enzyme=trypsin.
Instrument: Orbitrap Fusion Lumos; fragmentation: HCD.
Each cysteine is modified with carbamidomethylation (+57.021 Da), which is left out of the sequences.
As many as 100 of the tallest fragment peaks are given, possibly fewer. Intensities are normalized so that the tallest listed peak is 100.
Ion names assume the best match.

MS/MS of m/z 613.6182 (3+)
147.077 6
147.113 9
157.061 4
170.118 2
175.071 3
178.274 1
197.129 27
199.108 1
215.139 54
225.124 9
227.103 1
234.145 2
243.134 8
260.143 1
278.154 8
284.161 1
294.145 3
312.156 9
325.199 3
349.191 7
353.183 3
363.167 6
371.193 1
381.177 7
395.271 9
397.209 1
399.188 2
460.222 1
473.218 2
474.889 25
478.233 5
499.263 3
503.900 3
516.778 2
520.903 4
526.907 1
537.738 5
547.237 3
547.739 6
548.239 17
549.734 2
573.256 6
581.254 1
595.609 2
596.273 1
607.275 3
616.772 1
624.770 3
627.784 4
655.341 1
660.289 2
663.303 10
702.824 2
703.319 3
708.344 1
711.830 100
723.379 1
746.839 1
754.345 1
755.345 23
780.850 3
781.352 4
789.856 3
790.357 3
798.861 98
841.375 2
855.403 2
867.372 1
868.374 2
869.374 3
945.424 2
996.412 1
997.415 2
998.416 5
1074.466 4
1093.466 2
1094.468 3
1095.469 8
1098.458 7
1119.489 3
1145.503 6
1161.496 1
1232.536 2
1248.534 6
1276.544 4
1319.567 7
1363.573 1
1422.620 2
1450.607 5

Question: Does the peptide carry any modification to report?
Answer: No reportable modification.

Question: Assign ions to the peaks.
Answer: 147.113 is y1 +K | 278.154 is y2 +M | 349.191 is y3 +A | 478.233 is y4 +E | 607.275 is y5 +E | 754.345 is y6 +F | 841.375 is y7 +S | 1098.458 is y9 +PC | 549.734 is y9^2 | 627.784 is y10^2 +R | 663.303 is y11^2 +A | 711.830 is y12^2 +P | 755.345 is y13^2 +S | 503.900 is y13^3 | 798.861 is y14^2 +S | 855.403 is y15^2 +I | 243.134 is b2 +EI | 781.352 is b14^2 | 260.143 is y2-H2O | 460.222 is y4-H2O | 702.824 is y12-H2O^2 | 703.319 is y12-NH3^2 | 746.839 is y13-NH3^2 | 789.856 is y14-H2O^2 | 225.124 is b2-H2O | 312.156 is b3-H2O | 399.188 is b4-H2O | 723.379 is b7-H2O | 215.139 is a2 | 147.077 is internal SS-CO | 157.061 is internal SS-H2O | 175.071 is internal SS | 325.199 is internal PAR | 790.357 is y14-H2O^2+i

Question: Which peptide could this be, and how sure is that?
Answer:
- EISSPARPCSFEEAMK (prob. 99%)
Probably mixed in: MPECYFYSK (2+, m/z 612.76): 234.145 is y2 | 397.209 is y3 | 867.372 is y6 | 996.412 is y7 | 1093.466 is y8